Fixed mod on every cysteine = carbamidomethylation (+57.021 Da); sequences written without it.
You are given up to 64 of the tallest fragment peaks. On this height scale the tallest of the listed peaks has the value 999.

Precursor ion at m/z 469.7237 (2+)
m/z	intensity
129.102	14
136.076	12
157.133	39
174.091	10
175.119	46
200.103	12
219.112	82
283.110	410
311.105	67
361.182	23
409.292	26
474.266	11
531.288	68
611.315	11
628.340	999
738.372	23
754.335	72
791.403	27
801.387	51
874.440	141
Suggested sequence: M(+15.99)YPGIADR [toss-up, 50%]; else M(+15.99)YPGLADR [toss-up, 50%]
These differ only by I and L, which have the same mass.
Labelled peaks, assuming the first: 175.119 y1, 361.182 y3, 474.266 y4, 531.288 y5, 628.340 y6, 791.403 y7, 311.105 b2, 611.315 y6-NH3, 283.110 a2, 136.076 Imm-Y

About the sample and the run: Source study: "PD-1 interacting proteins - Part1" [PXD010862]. Organism(s): Mus musculus. Recorded for this sample: material: CD4+ effector T cells; extract: Strep-Tactin affinity purification of PD-1 complexes. The proteins had been digested by trypsin. These spectra were measured on Orbitrap Fusion Lumos. These are deconvoluted peaks, so an ion of higher charge, the precursor included, can appear at its 1+ m/z.